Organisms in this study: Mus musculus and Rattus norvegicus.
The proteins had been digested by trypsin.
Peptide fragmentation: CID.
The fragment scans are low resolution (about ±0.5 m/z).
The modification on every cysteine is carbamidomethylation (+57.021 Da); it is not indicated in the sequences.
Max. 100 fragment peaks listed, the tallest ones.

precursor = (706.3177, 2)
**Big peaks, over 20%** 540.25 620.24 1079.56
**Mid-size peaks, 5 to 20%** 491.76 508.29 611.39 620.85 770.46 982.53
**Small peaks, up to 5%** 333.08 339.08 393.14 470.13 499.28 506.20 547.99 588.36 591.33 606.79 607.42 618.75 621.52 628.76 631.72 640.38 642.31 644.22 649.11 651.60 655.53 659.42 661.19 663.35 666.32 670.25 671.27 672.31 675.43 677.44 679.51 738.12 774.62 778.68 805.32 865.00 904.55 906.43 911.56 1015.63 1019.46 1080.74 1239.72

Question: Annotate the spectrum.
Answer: 393.14 y3 +AM(ox)R, 506.20 y4 +L, 607.42 y5 +T, 770.46 y6 +Y, 982.53 y8 +PD, 491.76 y8^2, 1079.56 y9 +P, 540.25 y9^2, 620.24 y10^2 +C, 333.08 b3 +TAC, 611.39 y10-H2O^2, 1080.74 y9+i

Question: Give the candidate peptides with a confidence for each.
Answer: TACPPDYTLAM(ox)R 99%

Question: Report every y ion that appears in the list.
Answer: y3, y4, y5, y6, y8, y9 and y10.

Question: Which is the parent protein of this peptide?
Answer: Neuroligin-1 (Nlgn1, Q99K10, Mus musculus), residues 776 to 787; it is shared, with other genes numbering 1.

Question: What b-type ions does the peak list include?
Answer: b3.

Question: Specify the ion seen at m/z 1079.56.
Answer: The ion y9 accounts for m/z 1079.56: the last 9 residues (PPDYTLAMR), charge 1+.